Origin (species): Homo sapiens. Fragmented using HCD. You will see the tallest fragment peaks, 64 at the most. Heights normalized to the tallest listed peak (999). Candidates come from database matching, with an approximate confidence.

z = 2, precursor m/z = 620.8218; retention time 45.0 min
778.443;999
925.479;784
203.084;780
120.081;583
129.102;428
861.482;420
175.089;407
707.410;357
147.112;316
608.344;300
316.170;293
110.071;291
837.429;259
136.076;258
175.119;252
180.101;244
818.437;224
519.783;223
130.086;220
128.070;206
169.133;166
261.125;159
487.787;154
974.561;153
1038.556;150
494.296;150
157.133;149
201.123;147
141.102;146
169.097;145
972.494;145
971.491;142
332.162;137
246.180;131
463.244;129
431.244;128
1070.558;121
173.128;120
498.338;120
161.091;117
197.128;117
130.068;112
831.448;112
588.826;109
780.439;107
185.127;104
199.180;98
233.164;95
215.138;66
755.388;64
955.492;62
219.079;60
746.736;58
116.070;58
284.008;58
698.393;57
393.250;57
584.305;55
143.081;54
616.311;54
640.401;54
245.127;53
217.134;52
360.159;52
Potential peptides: {"MAIM[Oxidation]AVNTFVK": "99%"}
PTMs: oxidation on M4
Formula: C55H93N13O15S2
Calculated monoisotopic mass: 1239.6356 Da
Error: -5.2 ppm
Bonds covered: 9 of 10
Protein's organism: Homo sapiens
Measured neutral mass: 1239.629 Da
Order taken from the database: M1-A2
Peaks accounted for: 120.081 (imm F); 129.102 (y1-18); 130.086 (y1-17); 147.112 (y1); 157.133 (int. AI-28); 175.089 (a2); 185.127 (int. AI); 203.084 (b2); 219.079 (int. M[Oxidation]A); 246.180 (y2); 261.125 (int. IM[Oxidation]); 316.170 (b3); 332.162 (int. AIM[Oxidation]); 393.250 (y3); 431.244 (y8-64(2+)); 463.244 (y8(2+)); 487.787 (y9-64(2+)); 494.296 (y4); 519.783 (y9(2+)); 588.826 (precursor-64(2+)); 608.344 (y5); 707.410 (y6); 778.443 (y7); 861.482 (y8-64); 925.479 (y8); 974.561 (y9-64); 1038.556 (y9)